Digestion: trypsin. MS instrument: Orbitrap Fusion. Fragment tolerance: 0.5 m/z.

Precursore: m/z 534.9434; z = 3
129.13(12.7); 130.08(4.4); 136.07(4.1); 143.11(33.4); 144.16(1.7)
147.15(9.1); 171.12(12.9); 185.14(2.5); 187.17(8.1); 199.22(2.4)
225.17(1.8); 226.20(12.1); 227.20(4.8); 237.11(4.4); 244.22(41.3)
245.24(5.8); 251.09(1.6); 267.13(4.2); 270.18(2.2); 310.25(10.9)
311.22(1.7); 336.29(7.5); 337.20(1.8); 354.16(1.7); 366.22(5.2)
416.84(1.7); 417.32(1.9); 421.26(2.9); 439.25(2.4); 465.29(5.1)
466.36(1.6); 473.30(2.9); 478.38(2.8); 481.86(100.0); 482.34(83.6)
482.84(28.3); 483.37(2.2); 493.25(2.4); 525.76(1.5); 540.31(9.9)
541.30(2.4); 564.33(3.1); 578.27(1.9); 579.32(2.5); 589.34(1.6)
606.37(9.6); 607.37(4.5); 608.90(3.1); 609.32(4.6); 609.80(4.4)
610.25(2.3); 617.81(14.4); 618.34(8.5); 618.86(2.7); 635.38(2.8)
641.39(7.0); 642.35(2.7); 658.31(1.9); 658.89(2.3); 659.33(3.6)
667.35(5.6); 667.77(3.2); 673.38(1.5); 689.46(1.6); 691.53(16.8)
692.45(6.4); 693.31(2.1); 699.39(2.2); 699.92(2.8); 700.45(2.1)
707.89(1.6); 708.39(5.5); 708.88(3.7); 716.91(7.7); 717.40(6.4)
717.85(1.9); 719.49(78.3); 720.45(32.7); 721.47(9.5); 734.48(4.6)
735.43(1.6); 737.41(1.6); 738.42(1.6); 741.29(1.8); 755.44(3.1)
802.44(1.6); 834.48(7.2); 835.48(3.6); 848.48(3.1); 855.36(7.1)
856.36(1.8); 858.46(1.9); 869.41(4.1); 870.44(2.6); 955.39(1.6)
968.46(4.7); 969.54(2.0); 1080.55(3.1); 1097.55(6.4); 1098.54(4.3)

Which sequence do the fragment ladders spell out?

Precursor m/z 534.9434 at 3+ works out to 1601.808 Da neutral mass.

y series from the C-terminal end, starting value H2O + H+ (19.018):
y1 147.15: +128.13 = K/Q
y2 310.25: +163.10 = Y
y3 439.25: +129.00 = E
y4 540.31: +101.06 = T
y5 641.39: +101.08 = T
y6 755.44: +114.05 = N
y7 869.41: +113.97 = N
y8 968.46: +99.05 = V
y9 1097.55: +129.09 = E
From: last y ion; to: whole peptide (MH+); difference: 505.27 = residues not identified by this step

Here is the b series, read from the N-terminus and starting from a proton (1.007):
b2 171.12: +170.11 = a gap that could be A + V, or G + L/I
b3 270.18: +99.06 = V
b 635.38: +365.20 = residues not identified by this step
b 734.48: +99.10 = V
b 848.48: +114.00 = N

From b 270.18, y 1097.55 and the neutral mass: 236.09 = a gap that could be H + V

Reading, N- to C-terminus: <gap 170.11>V<gap 236.09>EVNNTTEY(K/Q) (unresolved stretches are given as masses).

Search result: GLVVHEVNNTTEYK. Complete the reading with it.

Gap 170.11 -> GL (170.106)
Gap 236.09 -> VH (236.127)
Calculated mass 1601.805 Da; observed 1601.808 Da.

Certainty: 99%
Interpreted peaks: y1-18 at 129.13; immonium Y at 136.07; a2 at 143.11; y1 at 147.15; b2 at 171.12; b3 at 270.18; y2 at 310.25; y3-18 at 421.26; y3 at 439.25; b9^2+ at 481.86; y4 at 540.31; y4 13C at 541.30; y10^2+ at 617.81; b6 at 635.38; y5 at 641.39; y5 13C at 642.35; y11^2+ at 667.35; y12^2+ at 716.91; b7 at 734.48; b7 13C at 735.43; y6 at 755.44; b8 at 848.48; y7 at 869.41; y7 13C at 870.44; y8 at 968.46; y8 13C at 969.54; y9 at 1097.55; y9 13C at 1098.54